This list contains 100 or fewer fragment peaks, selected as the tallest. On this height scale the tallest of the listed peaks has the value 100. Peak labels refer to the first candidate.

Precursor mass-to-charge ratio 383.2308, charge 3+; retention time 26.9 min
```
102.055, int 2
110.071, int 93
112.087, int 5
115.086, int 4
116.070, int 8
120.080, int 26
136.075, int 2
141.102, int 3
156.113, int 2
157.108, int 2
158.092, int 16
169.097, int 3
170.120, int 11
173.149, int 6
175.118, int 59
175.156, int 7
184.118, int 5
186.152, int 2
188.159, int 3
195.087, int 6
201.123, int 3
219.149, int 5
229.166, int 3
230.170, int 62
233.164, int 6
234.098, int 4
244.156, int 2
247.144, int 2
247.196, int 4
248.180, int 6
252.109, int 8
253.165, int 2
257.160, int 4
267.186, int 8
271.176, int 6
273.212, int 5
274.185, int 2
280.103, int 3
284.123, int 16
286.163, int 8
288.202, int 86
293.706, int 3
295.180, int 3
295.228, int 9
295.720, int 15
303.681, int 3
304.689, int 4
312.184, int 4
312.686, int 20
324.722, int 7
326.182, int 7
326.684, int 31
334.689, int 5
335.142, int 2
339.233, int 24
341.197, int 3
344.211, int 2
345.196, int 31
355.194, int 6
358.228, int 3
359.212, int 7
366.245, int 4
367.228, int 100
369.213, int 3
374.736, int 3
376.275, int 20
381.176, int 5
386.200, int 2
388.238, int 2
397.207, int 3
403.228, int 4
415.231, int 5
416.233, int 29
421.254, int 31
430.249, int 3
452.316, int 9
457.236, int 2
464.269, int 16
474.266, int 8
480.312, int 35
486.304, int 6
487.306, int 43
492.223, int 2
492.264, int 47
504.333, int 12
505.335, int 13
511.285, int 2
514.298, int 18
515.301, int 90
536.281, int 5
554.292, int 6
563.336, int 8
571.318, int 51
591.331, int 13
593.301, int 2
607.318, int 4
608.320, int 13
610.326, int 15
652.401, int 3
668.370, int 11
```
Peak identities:
- 175.118: y1
- 288.202: y2
- 403.228: y3
- 474.266: y4
- 571.318: y5
- 286.163: y5^2
- 668.370: y6
- 334.689: y6^2
- 367.228: b1
- 184.118: b1^2
- 480.312: b2
- 157.108: y1-H2O
- 158.092: y1-NH3
- 271.176: y2-NH3
- 386.200: y3-NH3
- 457.236: y4-NH3
- 554.292: y5-NH3
- 339.233: a1
- 452.316: a2
- 284.123: internal-PAD
- 381.176: internal-PPAD
- 397.207: internal-PADL
- 110.071: imm H
- 112.087: imm R-NH3
- 230.170: intact tag
Putative peptide: [+229.1629]-HLPPADLR (confidence 0.99)
PTMs: a TMT 6/10/11-plex tag on the N-terminus | Intensity explained: 46% | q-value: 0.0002 | Source protein: CN hydrolase domain-containing protein (UPB1, A0ABI8A9B9) | Position in protein: 16-23

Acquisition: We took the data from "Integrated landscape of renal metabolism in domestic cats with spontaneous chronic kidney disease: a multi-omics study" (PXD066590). The sample was prepared from Felis catus. Experimental condition: material: kidney cortex. Digestion protease: trypsin. For these measurements the instrument was Orbitrap Fusion Lumos.